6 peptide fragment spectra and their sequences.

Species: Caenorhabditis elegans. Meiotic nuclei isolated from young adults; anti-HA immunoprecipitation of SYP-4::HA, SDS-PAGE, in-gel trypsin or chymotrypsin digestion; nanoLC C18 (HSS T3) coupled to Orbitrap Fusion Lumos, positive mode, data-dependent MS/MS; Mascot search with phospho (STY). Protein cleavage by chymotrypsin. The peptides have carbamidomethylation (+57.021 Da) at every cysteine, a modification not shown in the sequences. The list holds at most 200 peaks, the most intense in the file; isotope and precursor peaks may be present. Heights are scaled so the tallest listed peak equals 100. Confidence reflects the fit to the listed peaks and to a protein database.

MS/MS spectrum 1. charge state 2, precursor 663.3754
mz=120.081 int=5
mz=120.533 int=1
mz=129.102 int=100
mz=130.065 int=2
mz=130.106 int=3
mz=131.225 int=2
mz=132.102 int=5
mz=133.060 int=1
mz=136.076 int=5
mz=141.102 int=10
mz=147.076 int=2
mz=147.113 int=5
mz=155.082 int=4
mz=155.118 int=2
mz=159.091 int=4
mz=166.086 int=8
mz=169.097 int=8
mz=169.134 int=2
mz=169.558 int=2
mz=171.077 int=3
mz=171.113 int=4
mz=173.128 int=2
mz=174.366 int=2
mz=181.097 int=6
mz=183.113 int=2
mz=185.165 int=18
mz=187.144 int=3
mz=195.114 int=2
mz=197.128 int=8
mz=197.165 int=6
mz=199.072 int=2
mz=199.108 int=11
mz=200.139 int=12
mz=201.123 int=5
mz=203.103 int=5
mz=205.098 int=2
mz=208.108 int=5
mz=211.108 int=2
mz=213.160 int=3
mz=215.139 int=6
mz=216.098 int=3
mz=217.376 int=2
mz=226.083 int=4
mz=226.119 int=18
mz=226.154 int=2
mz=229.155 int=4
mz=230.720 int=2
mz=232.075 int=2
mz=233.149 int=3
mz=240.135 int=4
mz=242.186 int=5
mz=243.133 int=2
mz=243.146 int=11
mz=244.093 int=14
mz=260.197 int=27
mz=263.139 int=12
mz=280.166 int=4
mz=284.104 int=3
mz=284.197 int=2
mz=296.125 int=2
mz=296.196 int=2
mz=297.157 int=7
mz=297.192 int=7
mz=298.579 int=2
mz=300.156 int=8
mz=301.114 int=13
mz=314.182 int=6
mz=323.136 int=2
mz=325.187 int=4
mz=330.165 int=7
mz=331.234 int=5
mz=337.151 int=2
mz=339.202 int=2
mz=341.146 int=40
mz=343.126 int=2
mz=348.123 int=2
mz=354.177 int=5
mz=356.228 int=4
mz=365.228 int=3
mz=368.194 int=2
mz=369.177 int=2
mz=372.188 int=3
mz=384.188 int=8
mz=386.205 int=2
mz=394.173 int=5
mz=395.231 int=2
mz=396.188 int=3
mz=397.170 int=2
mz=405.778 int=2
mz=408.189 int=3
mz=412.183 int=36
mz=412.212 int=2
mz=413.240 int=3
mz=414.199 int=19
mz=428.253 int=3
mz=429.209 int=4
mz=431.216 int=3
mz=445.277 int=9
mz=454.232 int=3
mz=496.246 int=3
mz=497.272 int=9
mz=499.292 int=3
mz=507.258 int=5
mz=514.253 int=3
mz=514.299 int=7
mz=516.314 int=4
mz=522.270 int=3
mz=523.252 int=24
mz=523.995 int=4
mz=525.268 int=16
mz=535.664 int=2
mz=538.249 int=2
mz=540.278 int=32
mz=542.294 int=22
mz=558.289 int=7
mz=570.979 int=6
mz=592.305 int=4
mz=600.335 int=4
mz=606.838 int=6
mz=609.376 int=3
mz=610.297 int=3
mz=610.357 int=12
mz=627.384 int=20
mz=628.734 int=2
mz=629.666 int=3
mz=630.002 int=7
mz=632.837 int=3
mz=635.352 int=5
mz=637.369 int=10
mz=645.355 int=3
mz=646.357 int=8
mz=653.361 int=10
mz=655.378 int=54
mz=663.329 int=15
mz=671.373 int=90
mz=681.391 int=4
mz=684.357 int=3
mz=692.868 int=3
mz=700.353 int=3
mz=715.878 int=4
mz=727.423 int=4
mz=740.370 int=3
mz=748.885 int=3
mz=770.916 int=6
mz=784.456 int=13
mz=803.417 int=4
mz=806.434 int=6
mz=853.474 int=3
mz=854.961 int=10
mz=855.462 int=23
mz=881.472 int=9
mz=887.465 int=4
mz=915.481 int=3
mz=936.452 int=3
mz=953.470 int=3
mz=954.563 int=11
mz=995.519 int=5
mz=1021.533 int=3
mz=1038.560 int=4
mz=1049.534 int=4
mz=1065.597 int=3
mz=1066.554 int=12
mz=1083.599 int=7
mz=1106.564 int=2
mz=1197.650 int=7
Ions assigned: 132.10 is y1 +L, 260.20 is y2 +K, 331.23 is y3 +A, 445.28 is y4 +N, 671.37 is y6 +PE, 784.46 is y7 +I, 954.56 is y9 +GL, 1083.60 is y10 +E, 1197.65 is y11 +N, 243.15 is b2 +KN, 372.19 is b3 +E, 429.21 is b4 +G, 542.29 is b5 +L, 655.38 is b6 +I, 881.47 is b8 +PE, 995.52 is b9 +N, 1066.55 is b10 +A, 242.19 is y2-H2O, 428.25 is y4-NH3, 653.36 is y6-H2O, 1065.60 is y10-H2O, 226.12 is b2-NH3, 354.18 is b3-H2O, 412.18 is b4-NH3, 525.27 is b5-NH3, 637.37 is b6-H2O, 1049.53 is b10-NH3, 514.30 is a5, 627.38 is a6, 853.47 is a8, 1038.56 is a10, 284.20 is internal GLI, 300.16 is internal EGL, 301.11 is internal NEG, 314.18 is internal NAK, 323.14 is internal PEN-H2O, 341.15 is internal PEN, 413.24 is internal EGLI, 414.20 is internal NEGL, 454.23 is internal IPEN, 540.28 is internal PENAK
Peptide call: KNEGLIPENAKL
Reliability: 99%
PTMs: none
Calculated monoisotopic mass: 1324.7351 Da
Backbone bonds with an ion: 10 of 11
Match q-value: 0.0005
Source protein: Eukaryotic translation initiation factor 4C (eif-1.a, Q9TXU7)
Location: 104-115
Taxon: Caenorhabditis elegans

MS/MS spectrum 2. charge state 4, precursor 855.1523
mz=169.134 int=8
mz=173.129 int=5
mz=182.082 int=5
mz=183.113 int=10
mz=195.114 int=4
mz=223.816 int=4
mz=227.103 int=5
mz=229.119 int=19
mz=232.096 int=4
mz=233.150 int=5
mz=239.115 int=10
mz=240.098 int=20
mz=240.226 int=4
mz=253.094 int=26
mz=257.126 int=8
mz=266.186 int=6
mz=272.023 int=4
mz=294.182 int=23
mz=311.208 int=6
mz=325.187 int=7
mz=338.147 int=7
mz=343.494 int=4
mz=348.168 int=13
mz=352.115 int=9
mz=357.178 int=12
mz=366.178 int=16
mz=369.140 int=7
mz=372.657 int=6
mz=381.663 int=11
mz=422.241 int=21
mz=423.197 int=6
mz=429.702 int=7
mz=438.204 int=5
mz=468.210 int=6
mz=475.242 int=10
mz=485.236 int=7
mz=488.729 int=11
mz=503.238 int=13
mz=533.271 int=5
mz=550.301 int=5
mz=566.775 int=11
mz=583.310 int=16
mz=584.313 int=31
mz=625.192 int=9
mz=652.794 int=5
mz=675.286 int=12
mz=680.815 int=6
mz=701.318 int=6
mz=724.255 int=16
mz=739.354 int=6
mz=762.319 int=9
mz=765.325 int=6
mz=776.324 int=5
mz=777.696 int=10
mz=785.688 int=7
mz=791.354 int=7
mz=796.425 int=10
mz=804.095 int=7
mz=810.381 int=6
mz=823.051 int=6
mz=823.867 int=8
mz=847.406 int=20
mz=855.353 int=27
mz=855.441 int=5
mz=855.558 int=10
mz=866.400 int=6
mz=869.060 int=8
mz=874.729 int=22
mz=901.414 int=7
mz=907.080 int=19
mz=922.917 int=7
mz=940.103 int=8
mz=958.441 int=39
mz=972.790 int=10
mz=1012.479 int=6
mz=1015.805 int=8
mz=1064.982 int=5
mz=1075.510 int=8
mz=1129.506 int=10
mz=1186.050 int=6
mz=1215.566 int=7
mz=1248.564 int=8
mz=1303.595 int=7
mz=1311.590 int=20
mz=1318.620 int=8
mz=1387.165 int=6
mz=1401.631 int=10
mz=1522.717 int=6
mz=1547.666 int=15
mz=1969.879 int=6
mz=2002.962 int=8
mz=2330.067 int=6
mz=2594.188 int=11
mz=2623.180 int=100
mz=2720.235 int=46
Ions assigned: 796.43 is y7, 253.09 is b2 +HD, 366.18 is b3 +L, 503.24 is b4 +H, 675.29 is b6 +GD, 338.15 is b6 2+, 762.32 is b7 +S, 381.66 is b7 2+, 438.20 is b8 2+ +I, 488.73 is b9 2+ +T, 1075.51 is b10 +V, 566.78 is b11 2+ +G, 2002.96 is b19, 2330.07 is b22 +PDD, 1311.59 is b24 2+ +YE, 874.73 is b24 3+, 907.08 is b25 3+ +P, 229.12 is y2-H2O, 357.18 is y3-H2O, 485.24 is y4-H2O, 348.17 is b3-H2O, 372.66 is b7-H2O 2+, 958.44 is b9-H2O, 475.24 is a4, 294.18 is internal PPV, 325.19 is internal PVQ, 422.24 is internal PPVQ, 423.20 is internal DLHG, 550.30 is internal PPVQQ
Peptide call: HDLHGDSITVGADGEKVDRPDDYEPPVQQEV
Reliability: 90%
PTMs: none
Calculated monoisotopic mass: 3416.5757 Da
Backbone bonds with an ion: 13 of 30
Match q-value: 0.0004
Source protein: Small ribosomal subunit protein eS1 (rps-3A, P48154)
Location: 227-257
Taxon: Caenorhabditis elegans

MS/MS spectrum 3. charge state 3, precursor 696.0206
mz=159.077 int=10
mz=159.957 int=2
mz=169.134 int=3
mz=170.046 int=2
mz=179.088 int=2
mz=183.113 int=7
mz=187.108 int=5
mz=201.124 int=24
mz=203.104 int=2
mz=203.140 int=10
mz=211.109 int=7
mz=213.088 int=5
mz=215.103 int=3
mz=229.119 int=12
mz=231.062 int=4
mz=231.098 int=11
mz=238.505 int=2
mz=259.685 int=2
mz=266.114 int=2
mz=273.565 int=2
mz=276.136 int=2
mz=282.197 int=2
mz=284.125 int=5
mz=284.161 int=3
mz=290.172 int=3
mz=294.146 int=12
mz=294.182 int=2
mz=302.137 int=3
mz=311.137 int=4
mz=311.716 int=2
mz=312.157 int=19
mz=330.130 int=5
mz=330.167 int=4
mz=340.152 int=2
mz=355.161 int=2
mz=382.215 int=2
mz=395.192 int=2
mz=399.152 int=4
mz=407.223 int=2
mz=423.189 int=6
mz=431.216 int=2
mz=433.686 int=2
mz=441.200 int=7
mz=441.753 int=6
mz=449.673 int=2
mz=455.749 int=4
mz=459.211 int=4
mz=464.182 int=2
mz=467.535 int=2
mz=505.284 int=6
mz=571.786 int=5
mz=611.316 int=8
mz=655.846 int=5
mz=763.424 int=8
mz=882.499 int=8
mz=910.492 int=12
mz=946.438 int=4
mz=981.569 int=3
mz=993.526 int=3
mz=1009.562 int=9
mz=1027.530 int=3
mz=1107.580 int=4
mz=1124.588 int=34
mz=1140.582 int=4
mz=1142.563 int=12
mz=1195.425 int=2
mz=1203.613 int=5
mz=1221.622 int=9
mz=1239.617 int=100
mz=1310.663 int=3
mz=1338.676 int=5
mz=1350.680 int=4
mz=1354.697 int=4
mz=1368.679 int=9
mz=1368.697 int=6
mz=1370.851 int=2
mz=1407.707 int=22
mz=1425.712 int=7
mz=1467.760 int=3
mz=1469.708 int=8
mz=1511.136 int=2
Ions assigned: 203.14 is y2 +AL, 290.17 is y3 +S, 229.12 is b2 +EV, 330.17 is b3 +T, 459.21 is b4 +E, 1107.58 is b10, 1221.62 is b12 +GG, 611.32 is b12 2+, 1368.70 is b13 +F, 1467.76 is b14 +V, 211.11 is b2-H2O, 312.16 is b3-H2O, 441.20 is b4-H2O, 1203.61 is b12-H2O, 1350.68 is b13-H2O, 201.12 is a2, 431.22 is a4, 284.13 is internal DVS-H2O, 294.18 is internal PPV, 302.14 is internal DVS, 330.13 is internal VDD
Peptide call: EVTEPPVRQAGGFVDDVSAL
Reliability: 90%
PTMs: none
Calculated monoisotopic mass: 2085.0378 Da
Backbone bonds with an ion: 9 of 19
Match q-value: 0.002
Source protein: Electron transfer flavoprotein subunit beta (etfb-1, Q9TXI4)
Location: 224-243
Taxon: Caenorhabditis elegans

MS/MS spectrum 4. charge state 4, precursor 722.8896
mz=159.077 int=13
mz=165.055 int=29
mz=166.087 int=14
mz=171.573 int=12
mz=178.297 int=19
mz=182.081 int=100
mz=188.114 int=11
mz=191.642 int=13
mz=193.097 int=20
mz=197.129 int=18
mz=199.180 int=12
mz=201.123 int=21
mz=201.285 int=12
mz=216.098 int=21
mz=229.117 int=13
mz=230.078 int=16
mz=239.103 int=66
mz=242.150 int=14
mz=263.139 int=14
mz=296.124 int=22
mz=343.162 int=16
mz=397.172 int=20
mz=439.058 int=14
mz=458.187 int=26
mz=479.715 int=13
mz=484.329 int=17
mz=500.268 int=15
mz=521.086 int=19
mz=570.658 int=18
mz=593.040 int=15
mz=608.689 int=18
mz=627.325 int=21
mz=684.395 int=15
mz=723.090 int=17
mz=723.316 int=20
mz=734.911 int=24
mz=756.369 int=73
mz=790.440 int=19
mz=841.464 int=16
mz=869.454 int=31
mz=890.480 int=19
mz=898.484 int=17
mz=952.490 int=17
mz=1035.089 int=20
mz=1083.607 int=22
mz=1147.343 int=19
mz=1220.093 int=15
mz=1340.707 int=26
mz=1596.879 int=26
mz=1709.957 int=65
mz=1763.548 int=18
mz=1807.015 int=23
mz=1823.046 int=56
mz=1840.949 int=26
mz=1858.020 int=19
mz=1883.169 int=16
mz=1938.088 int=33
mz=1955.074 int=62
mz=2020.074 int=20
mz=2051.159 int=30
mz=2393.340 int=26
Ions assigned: 182.08 is y1 +Y, 239.10 is y2 +G, 296.12 is y3 +G, 397.17 is y4 +T, 500.27 is b9 2+, 1340.71 is b12 +EVI, 734.91 is b13 2+ +K, 1596.88 is b14 +Q, 1709.96 is b15 +I, 570.66 is b15 3+, 1823.05 is b16 +I, 2051.16 is b18 +ID, 684.40 is b18 3+, 2393.34 is b21 +NLD, 790.44 is b14-NH3 2+, 216.10 is internal TGG, 343.16 is internal IDN, 458.19 is internal NDEV
Peptide call: KKNKGVDNDEVIKQIIIDNLDVTGGY
Reliability: 90%
PTMs: none
Calculated monoisotopic mass: 2887.5291 Da
Backbone bonds with an ion: 12 of 25
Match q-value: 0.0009

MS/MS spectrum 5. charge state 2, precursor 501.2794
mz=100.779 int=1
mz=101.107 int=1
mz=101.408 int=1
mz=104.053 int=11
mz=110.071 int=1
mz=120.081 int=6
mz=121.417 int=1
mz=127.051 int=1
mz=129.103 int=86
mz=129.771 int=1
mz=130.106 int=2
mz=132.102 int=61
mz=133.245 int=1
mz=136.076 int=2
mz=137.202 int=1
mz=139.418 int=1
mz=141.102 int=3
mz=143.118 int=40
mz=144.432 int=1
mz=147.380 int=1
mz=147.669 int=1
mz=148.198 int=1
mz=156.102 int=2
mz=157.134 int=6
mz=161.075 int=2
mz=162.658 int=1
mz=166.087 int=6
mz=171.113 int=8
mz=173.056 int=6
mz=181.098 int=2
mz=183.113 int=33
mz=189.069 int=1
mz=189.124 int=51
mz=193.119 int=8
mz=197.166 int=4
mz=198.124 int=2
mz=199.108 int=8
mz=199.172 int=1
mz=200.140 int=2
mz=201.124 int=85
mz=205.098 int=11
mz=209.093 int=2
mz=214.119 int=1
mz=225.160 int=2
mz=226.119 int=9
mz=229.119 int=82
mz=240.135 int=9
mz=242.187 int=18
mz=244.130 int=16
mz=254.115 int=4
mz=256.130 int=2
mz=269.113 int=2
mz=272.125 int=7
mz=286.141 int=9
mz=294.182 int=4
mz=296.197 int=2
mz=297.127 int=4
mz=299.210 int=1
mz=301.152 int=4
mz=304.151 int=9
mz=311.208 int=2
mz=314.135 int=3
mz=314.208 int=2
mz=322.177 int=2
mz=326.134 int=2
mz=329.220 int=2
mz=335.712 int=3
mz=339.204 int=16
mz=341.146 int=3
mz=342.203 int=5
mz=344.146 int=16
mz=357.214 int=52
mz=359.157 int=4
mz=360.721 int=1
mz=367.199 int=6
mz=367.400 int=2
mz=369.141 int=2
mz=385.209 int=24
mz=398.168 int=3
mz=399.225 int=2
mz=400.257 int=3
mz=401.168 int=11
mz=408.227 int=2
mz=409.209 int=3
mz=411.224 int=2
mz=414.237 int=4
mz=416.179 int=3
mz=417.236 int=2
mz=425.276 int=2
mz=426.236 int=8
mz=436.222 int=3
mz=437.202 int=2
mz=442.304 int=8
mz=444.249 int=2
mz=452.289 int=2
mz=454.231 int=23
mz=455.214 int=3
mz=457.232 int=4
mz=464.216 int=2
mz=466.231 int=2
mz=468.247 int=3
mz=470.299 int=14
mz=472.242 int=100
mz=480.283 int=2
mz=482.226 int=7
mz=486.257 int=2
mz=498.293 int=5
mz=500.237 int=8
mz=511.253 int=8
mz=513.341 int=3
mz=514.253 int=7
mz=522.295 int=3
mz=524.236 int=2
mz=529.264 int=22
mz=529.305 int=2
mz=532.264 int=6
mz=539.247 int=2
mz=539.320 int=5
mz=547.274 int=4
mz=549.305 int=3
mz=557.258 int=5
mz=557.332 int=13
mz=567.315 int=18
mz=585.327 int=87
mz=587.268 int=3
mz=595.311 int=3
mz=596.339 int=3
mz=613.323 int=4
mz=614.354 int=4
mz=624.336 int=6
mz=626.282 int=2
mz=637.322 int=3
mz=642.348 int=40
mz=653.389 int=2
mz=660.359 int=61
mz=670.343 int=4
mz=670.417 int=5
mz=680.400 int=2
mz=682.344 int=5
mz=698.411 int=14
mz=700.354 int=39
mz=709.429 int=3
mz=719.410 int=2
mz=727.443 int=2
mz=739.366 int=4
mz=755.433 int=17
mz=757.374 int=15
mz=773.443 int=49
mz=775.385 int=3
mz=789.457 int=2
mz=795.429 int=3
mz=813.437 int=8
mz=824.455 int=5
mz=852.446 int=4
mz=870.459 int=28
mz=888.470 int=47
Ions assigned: 132.10 is y1 +L, 189.12 is y2 +G, 304.15 is y3 +D, 417.24 is y4 +L, 532.26 is y5 +D, 660.36 is y6 +K, 773.44 is y7 +I, 888.47 is y8 +D, 229.12 is b2 +ID, 342.20 is b3 +I, 470.30 is b4 +K, 585.33 is b5 +D, 698.41 is b6 +L, 813.44 is b7 +D, 870.46 is b8 +G, 171.11 is y2-H2O, 286.14 is y3-H2O, 399.23 is y4-H2O, 514.25 is y5-H2O, 642.35 is y6-H2O, 755.43 is y7-H2O, 436.22 is y8-NH3 2+, 452.29 is b4-H2O, 567.32 is b5-H2O, 680.40 is b6-H2O, 795.43 is b7-H2O, 852.45 is b8-H2O, 201.12 is a2, 314.21 is a3, 442.30 is a4, 557.33 is a5, 670.42 is a6, 173.06 is internal DG, 242.19 is internal IK, 244.13 is internal KD, 344.15 is internal DLD, 357.21 is internal DIK, 401.17 is internal DLDG, 472.24 is internal DIKD, 101.11 is imm(K)
Peptide call: IDIKDLDGL
Reliability: 99%
PTMs: none
Calculated monoisotopic mass: 1000.5441 Da
Backbone bonds with an ion: 8 of 8
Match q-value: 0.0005
Source protein: Citramalyl-CoA lyase, mitochondrial (C01G10.7, Q93167)
Location: 231-239
Taxon: Caenorhabditis elegans

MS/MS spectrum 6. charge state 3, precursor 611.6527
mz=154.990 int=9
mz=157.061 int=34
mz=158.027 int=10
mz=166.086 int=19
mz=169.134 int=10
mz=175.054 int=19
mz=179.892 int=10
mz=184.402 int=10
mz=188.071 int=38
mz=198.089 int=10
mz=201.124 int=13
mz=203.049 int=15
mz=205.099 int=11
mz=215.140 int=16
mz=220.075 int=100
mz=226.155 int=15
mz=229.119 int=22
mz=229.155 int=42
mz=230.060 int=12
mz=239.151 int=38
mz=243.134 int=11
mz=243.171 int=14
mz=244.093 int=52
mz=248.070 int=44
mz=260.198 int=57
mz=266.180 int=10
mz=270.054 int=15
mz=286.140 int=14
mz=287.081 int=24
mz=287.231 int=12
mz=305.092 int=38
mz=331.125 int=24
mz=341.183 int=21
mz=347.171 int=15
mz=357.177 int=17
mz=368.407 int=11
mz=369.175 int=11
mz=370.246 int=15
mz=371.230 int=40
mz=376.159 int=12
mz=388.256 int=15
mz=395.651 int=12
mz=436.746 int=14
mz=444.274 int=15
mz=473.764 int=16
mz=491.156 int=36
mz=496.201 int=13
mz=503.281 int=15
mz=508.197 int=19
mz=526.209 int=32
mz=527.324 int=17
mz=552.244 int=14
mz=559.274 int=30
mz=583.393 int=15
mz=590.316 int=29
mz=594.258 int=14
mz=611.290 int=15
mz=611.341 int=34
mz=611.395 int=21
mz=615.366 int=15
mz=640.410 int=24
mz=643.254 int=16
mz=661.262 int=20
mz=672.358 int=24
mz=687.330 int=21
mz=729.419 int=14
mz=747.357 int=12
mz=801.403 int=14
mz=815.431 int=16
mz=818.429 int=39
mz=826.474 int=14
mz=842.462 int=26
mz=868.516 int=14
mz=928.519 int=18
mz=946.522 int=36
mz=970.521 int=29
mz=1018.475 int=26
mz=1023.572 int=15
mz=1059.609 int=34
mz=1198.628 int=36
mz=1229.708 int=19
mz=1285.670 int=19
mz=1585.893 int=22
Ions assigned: 260.20 is y2 +KL, 388.26 is y3 +Q, 503.28 is y4 +D, 590.32 is y5 +S, 818.43 is y7 +DI, 946.52 is y8 +K, 473.76 is y8 2+, 1059.61 is y9 +I, 1229.71 is y11 +GL, 615.37 is y11 2+, 729.42 is y13 2+ +DL, 1585.89 is y15 +GA, 248.07 is b2 +CS, 305.09 is b3 +G, 491.16 is b5 +AD, 661.26 is b7 +LG, 243.17 is y2-NH3, 370.25 is y3-H2O, 371.23 is y3-NH3, 801.40 is y7-NH3, 928.52 is y8-H2O, 230.06 is b2-H2O, 287.08 is b3-H2O, 643.25 is b7-H2O, 220.08 is a2, 244.09 is internal GAD, 286.14 is internal DLG, 331.13 is internal SDQ, 357.18 is internal GADL
Peptide call: CSGADLGLIKDISDQKL
Reliability: 99%
PTMs: only the fixed ones
Calculated monoisotopic mass: 1831.9350 Da
Backbone bonds with an ion: 13 of 16
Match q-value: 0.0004
Source protein: Ethylmalonyl-CoA decarboxylase (C32E8.9, P91130)
Location: 82-98
Taxon: Caenorhabditis elegans